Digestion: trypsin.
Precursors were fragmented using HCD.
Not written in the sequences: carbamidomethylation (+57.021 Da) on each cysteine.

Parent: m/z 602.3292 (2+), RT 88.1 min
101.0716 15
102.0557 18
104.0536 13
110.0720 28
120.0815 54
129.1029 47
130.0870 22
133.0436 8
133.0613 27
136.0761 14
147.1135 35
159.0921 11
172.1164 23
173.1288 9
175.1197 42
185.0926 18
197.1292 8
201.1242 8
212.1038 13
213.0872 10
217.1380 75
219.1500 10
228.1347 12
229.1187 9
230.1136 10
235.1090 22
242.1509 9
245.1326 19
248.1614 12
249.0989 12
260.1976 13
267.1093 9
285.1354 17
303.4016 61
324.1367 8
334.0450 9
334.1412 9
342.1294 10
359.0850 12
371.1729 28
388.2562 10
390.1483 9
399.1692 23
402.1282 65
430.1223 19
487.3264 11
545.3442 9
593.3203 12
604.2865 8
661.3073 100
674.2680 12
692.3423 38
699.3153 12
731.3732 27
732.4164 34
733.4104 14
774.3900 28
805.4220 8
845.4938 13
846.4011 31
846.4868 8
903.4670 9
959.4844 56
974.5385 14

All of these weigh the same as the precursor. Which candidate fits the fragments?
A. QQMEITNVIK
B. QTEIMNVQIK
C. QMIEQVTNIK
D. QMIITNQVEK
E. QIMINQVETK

QTEIMNVQIK, choice B. For the b and y ions, the match counts are 2 for A, 8 for B, 2 for C, 1 for D and 3 for E.

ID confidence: high, 99%
Peaks accounted for: 147.11 = y1, 260.20 = y2, 388.26 = y3, 487.33 = y4, 732.42 = y6, 845.49 = y7, 974.54 = y8, 230.11 = b2, 129.10 = y1-18, 130.09 = y1-17, 212.10 = b2-18, 213.09 = b2-17, 342.13 = b3-17, 699.32 = b6-18, 101.07 = a1, 593.32 = p-18^2, 102.06 = immonium E, 104.05 = immonium M